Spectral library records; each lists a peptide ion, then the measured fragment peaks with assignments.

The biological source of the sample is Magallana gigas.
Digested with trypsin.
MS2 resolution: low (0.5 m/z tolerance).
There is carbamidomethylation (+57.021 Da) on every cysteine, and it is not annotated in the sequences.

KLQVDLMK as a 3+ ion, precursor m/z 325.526
147.11 (14) "y1"
173.12 (11)
185.66 (16) "b3++"
196.16 (16) "y3++"
201.13 (31)
202.10 (9)
215.14 (14)
221.22 (38)
235.25 (16) "b4++"
242.26 (9) "b2"
249.18 (9)
253.73 (27) "y4++"
278.26 (23) "y2"
284.23 (8)
292.79 (100) "b5++"
303.19 (15) "y5++"
303.81 (13)
313.96 (44)
316.08 (17)
316.89 (10)
319.59 (28) "precursor-H2O+++"
349.41 (18) "b6++"
364.38 (10)
367.71 (12)
370.33 (68) "b3"
389.31 (13)
391.36 (94) "y3"
392.29 (12) "y3 iso1"
395.77 (8)
401.30 (20)
405.91 (15) "b7-H2O++"
414.94 (9) "b7++ or y7-H2O++"
448.30 (60)
449.33 (50)
469.33 (19) "b4"
488.26 (16)
506.26 (69) "y4"
507.23 (9) "y4 iso1"
584.32 (16) "b5"
587.33 (9)
Match probability: 0.90

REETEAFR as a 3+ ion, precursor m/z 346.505
130.09 (5)
175.18 (5) "y1"
197.21 (17) "y3++"
235.66 (5)
244.74 (10)
258.74 (14) "b4++"
261.61 (9) "y4++"
300.31 (7)
301.27 (6)
309.18 (9)
312.33 (6) "y5++"
314.30 (97) "b5-H2O++"
322.32 (31) "y2"
323.31 (66) "b5++"
325.91 (22)
328.07 (10)
329.20 (8)
330.38 (6)
331.36 (5)
334.17 (12)
334.82 (52)
336.79 (8)
337.61 (25)
339.71 (11)
340.62 (65) "precursor-H2O+++"
358.83 (19) "b6++"
363.72 (5)
389.18 (6)
393.30 (100) "y3"
394.30 (13) "y3 iso1"
399.13 (5)
411.96 (6)
415.21 (11) "b3"
418.05 (13)
424.28 (6)
462.82 (20)
498.20 (10) "b4-H2O"
516.19 (15) "b4"
522.27 (16) "y4"
645.26 (15) "b5"
Match probability: 0.99

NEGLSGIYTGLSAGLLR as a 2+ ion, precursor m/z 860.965
301.20 (8) "b3"
458.40 (12) "y4"
529.36 (15) "y5"
541.26 (8) "b6-NH3"
616.47 (36) "y6"
643.50 (7) "a7"
653.37 (9) "b7-H2O"
654.40 (22) "b7-NH3"
671.40 (14) "b7"
729.49 (10) "y7"
730.71 (9)
739.58 (9) "y15++"
786.57 (39) "y8"
787.50 (10) "y8 iso1"
804.13 (13) "y16++"
816.54 (7) "b8-H2O"
817.45 (10) "b8-NH3"
834.60 (15) "b8"
843.15 (23)
844.32 (7)
848.56 (8)
851.87 (18) "precursor-H2O++"
887.61 (33) "y9"
888.59 (13) "y9 iso1"
903.94 (21)
918.51 (8) "b9-NH3"
935.56 (9) "b9"
946.66 (19)
970.22 (12)
1022.92 (8)
1050.63 (100) "y10"
1051.59 (38) "y10 iso1"
1071.52 (9)
1105.65 (16) "b11"
1106.62 (10) "b11 iso1"
1163.74 (9) "y11"
1220.74 (27) "y12"
1221.76 (16) "y12 iso1"
1307.78 (43) "y13"
1308.85 (21) "y13 iso1"
Match probability: 0.99